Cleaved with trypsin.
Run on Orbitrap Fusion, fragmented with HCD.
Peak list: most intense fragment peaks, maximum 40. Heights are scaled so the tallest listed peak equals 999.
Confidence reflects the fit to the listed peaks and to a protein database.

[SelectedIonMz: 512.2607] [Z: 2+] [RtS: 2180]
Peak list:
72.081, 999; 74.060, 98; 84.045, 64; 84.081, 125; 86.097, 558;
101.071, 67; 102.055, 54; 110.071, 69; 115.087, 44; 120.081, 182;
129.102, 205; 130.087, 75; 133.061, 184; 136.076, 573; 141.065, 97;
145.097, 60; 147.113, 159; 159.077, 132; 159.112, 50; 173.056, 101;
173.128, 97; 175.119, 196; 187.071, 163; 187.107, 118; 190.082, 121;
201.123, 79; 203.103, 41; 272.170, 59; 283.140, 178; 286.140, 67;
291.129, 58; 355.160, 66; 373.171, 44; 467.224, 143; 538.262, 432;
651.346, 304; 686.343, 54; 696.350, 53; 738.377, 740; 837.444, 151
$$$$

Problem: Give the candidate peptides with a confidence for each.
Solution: ADVSLAYER 0.99

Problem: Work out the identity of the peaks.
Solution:
mz,ion
72.081,immonium V
84.045,immonium E-H2O
86.097,immonium L/I
102.055,immonium E
136.076,immonium Y
159.077,a2
159.112,int(VS-CO)
173.128,int(SL-CO)
175.119,y1
187.071,b2
187.107,int(VS)
201.123,int(SL)
286.140,b3
355.160,b4-H2O
373.171,b4
467.224,y3
538.262,y4
651.346,y5
738.377,y6
837.444,y7

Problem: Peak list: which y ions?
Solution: y1, y3, y4, y5, y6 and y7.